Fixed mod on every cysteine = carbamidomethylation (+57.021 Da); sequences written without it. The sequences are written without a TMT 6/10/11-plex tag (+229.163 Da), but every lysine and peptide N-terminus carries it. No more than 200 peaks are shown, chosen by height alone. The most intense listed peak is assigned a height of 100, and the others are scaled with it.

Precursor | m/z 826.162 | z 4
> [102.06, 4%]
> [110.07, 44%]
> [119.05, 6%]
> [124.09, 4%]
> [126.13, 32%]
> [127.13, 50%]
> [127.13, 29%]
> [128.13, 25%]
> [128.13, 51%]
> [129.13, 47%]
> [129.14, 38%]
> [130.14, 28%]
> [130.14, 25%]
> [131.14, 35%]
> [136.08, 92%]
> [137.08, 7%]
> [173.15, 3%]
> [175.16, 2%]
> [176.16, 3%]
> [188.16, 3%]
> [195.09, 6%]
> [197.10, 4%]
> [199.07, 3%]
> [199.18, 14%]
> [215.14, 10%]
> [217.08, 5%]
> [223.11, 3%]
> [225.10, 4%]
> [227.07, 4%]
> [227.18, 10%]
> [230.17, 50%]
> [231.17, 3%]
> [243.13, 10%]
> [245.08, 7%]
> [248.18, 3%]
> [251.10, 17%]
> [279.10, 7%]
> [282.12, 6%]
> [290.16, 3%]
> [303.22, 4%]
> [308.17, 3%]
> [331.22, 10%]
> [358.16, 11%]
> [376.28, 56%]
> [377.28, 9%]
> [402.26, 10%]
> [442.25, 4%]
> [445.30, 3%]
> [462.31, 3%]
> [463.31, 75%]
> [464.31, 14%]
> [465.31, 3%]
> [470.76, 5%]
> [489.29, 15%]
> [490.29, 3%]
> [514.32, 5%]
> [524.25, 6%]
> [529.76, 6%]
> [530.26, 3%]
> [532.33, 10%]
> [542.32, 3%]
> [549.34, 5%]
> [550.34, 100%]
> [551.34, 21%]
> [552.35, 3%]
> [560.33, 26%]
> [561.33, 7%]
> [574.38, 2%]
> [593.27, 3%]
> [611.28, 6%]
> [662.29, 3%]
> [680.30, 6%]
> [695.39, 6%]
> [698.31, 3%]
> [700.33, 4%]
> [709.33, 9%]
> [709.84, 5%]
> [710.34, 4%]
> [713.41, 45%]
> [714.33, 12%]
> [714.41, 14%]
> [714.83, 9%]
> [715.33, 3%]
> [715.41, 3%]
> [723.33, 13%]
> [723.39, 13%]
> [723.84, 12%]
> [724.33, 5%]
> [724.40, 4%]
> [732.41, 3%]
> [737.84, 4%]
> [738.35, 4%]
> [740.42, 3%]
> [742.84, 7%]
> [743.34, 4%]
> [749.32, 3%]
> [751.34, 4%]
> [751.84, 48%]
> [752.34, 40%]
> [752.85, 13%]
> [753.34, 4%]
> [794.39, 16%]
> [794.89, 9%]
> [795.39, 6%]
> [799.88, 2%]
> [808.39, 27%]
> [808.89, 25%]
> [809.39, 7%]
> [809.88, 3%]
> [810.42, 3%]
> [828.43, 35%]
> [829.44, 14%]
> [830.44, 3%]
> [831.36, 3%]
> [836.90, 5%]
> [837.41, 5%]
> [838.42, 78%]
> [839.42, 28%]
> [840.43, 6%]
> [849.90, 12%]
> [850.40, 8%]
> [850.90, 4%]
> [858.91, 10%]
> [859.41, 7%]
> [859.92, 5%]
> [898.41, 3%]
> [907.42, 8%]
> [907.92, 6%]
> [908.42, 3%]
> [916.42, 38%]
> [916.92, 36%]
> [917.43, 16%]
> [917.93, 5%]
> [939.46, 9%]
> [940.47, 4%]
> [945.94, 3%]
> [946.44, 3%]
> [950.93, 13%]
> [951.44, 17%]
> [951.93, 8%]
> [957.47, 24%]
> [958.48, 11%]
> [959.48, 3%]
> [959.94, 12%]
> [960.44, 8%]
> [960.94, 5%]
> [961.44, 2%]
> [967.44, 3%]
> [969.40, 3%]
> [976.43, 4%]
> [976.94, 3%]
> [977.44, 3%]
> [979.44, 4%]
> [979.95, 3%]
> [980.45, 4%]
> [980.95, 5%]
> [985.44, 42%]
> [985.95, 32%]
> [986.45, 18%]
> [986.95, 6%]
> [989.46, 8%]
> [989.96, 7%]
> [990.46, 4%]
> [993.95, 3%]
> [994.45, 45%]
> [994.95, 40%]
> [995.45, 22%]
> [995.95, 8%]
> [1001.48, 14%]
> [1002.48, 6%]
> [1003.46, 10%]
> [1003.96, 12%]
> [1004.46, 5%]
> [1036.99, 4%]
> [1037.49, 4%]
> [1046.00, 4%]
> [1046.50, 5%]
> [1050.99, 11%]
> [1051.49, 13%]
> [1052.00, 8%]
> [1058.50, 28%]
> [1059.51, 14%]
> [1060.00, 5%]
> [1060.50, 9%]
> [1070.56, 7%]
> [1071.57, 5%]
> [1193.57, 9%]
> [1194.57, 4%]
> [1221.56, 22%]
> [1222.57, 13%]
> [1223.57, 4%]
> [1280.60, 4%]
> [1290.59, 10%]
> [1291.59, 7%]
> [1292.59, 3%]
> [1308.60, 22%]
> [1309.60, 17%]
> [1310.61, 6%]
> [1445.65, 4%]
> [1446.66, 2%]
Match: TASAYDYGYSHGLTDSSLLLEDYSSK
How sure: 99%
Mods: only the fixed ones; Calculated monoisotopic mass: 3300.6080 Da; Explained intensity: 86%; Backbone bonds with an ion: 24 of 25; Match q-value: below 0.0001; From protein: Myomesin-1 (Myom1, Q62234); Location: 97-122; Precursor neutral mass: 3300.619 Da; Order not shown by the fragments: none
Peak labels:
- 550.34: y3
- 136.08: imm. Y
- 838.42: b6
- 463.31: y2
- 376.28: y1
- 128.13: reporter
- 230.17: intact tag
- 127.13: reporter
- 751.84: b12(2+)
- 129.13: reporter
- 994.45: b17-H2O(2+)
- 713.41: y4
- 110.07: imm. H
- 752.34: b12(2+) isotope
- 994.95: b17-H2O(2+) isotope
- 129.14: reporter
- 916.42: b15(2+)
- 916.92: b15(2+) isotope
- 131.14: reporter
- 828.43: y5
- 126.13: reporter
- 127.13: reporter
- 839.42: b6 isotope
- 130.14: reporter
- 1058.50: b8
- 808.39: b13(2+)
- 560.33: b4
- 808.89: b13(2+) isotope
- 130.14: reporter
- 128.13: reporter
- 957.47: y6
- 1308.60: b10
- 995.45: b17-H2O(2+) 2nd isotope
- 1221.56: b9
- 551.34: y3 isotope
- 951.44: b16-H2O(2+) isotope
- 1309.60: b10 isotope
- 251.10: internal YS
- 917.43: b15(2+) 2nd isotope
- 489.29: b3
- 464.31: y2 isotope
- 714.41: y4 isotope
- 1001.48: b7
- 1059.51: b8 isotope
- 829.44: y5 isotope
- 199.18: internal LL-CO
- 752.85: b12(2+) 2nd isotope
- 723.39: b5
- 723.33: b11(2+)
- 950.93: b16-H2O(2+)
- 1051.49: b18-H2O(2+) isotope
- 1222.57: b9 isotope
- 959.94: b16(2+)
- 714.33: b11-H2O(2+)
- 1003.96: b17(2+) isotope
- 849.90: b14-H2O(2+)
- 723.84: b11(2+) isotope
- 1050.99: b18-H2O(2+)
- 958.48: y6 isotope
- 358.16: internal LED
- 1003.46: b17(2+)
- 402.26: b2
- 1290.59: b10-H2O
- 215.14: internal LT
- 532.33: y3-H2O
- 243.13: internal LE
- 858.91: b14(2+)
- 331.22: b1
- 227.18: internal LL
- 939.46: y6-H2O
- 1193.57: a9
- 714.83: b11-H2O(2+) isotope
- 1060.50: b8 2nd isotope
- 377.28: y1 isotope
- 960.44: b16(2+) isotope
- 850.40: b14-H2O(2+) isotope
- 907.42: b15-H2O(2+)
- 951.93: b16-H2O(2+) 2nd isotope
- 995.95: b17-H2O(2+) 3rd isotope
- 1052.00: b18-H2O(2+) 2nd isotope
- 137.08: imm. Y isotope
- 1291.59: b10-H2O isotope
- 809.39: b13(2+) 2nd isotope
- 1070.56: y7
- 279.10: internal YD
- 859.41: b14(2+) isotope
- 245.08: internal ED
- 561.33: b4 isotope
- 742.84: b12-H2O(2+)
- 840.43: b6 2nd isotope
- 195.09: internal HG
- 907.92: b15-H2O(2+) isotope
- 1002.48: b7 isotope
- 282.12: internal SHG
- 695.39: y4-H2O
- 1310.61: b10 2nd isotope
- 1004.46: b17(2+) 2nd isotope
- 960.94: b16(2+) 2nd isotope
- 217.08: internal TD
- 917.93: b15(2+) 3rd isotope
- 859.92: b14(2+) 2nd isotope
- 1071.57: y7 isotope
- 940.47: y6-H2O isotope
- 227.07: internal ED-H2O
- 225.10: internal SH
- 1280.60: a10
- 743.34: b12-H2O(2+) isotope
- 102.06: imm. E
- 1223.57: b9 2nd isotope
- 724.40: b5 isotope
- 1445.65: b11
- 1194.57: a9 isotope
- 850.90: b14-H2O(2+) 2nd isotope
- 753.34: b12(2+) 3rd isotope
- 303.22: a1
- 197.10: internal SH-CO
- 715.33: b11-H2O(2+) 2nd isotope
- 231.17: intact tag isotope
- 810.42: y5-H2O
- 552.35: y3 2nd isotope
- 223.11: internal YS-CO
- 199.07: internal TD-H2O
- 908.42: b15-H2O(2+) 2nd isotope
- 308.17: internal HGL
- 830.44: y5 2nd isotope
- 445.30: y2-H2O
- 490.29: b3 isotope
- 542.32: b4-H2O
- 465.31: y2 2nd isotope
- 959.48: y6 2nd isotope
- 715.41: y4 2nd isotope
- 1292.59: b10-H2O 2nd isotope
- 809.88: b13(2+) 3rd isotope
- 961.44: b16(2+) 3rd isotope
- 1446.66: b11 isotope

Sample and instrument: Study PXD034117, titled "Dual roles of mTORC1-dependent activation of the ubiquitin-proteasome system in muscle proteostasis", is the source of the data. The sample derives from Mus musculus. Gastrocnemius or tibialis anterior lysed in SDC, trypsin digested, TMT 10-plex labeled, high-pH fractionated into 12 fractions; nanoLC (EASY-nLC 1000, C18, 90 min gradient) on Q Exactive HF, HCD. Sample conditions: material: skeletal muscle. The digestion used trypsin. The data come from Q Exactive HF.